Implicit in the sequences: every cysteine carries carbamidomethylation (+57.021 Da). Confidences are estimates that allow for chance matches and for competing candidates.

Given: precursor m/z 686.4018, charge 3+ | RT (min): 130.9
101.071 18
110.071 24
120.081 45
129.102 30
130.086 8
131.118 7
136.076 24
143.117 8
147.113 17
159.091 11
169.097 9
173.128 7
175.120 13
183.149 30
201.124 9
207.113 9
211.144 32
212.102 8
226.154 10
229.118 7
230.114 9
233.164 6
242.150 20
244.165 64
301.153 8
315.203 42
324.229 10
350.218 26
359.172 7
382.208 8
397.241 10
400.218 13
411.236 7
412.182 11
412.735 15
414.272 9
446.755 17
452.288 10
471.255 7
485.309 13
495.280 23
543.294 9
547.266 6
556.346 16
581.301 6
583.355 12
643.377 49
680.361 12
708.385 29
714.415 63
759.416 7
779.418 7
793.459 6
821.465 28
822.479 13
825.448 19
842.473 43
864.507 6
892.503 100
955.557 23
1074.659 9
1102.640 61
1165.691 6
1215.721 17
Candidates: {"LVHPNFIAPLLQASAAVAPK": "99%"}
Molecular formula: C97H157N25O24
Monoisotopic mass: 2056.1833 Da
Explained intensity: 84%
Organism: Mus musculus
Observed mass: 2056.184 Da
What each peak is: 101.071 -> Imm-Q | 110.071 -> Imm-H | 120.081 -> Imm-F | 129.102 -> y1-18 | 130.086 -> y1-17 | 147.113 -> y1 | 169.097 -> int(AP) | 183.149 -> int(PL-28) | 211.144 -> int(PL) | 212.102 -> int(PN) | 226.154 -> y2-18 | 230.114 -> int(ASA) | 242.150 -> int(LQ) | 244.165 -> y2 | 301.153 -> int(ASAA) | 315.203 -> y3 | 324.229 -> int(PLL) | 350.218 -> b3 | 359.172 -> int(PNF) | 397.241 -> y4-17 | 400.218 -> int(LQAS) | 411.236 -> b7^2 | 412.735 -> y9-18^2 | 414.272 -> y4 | 446.755 -> b8^2 | 452.288 -> int(PLLQ) | 485.309 -> y5 | 495.280 -> b9^2 | 543.294 -> int(PNFIA) | 556.346 -> y6 | 583.355 -> y12^2 | 643.377 -> y7 | 708.385 -> b6 | 714.415 -> y8 | 821.465 -> b7 | 825.448 -> y9-17 | 842.473 -> y9 | 864.507 -> a8 | 892.503 -> b8 | 955.557 -> y10 | 1102.640 -> b10 | 1165.691 -> y12 | 1215.721 -> b11

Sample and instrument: This one is from Mus musculus. Membrane preparations extracted with 100 mM Na2CO3 pH 11, pellets solubilized in ComplexioLyte91, short SDS-PAGE, in-gel tryptic digestion; nanoLC C18 reversed-phase, LTQ Orbitrap XL (also Q Exactive HF-X), label-free quantification. The sample: genotype: wild type; material: kidney; extract: integral membrane fraction (carbonate-extracted); time: adult. Digestion: trypsin.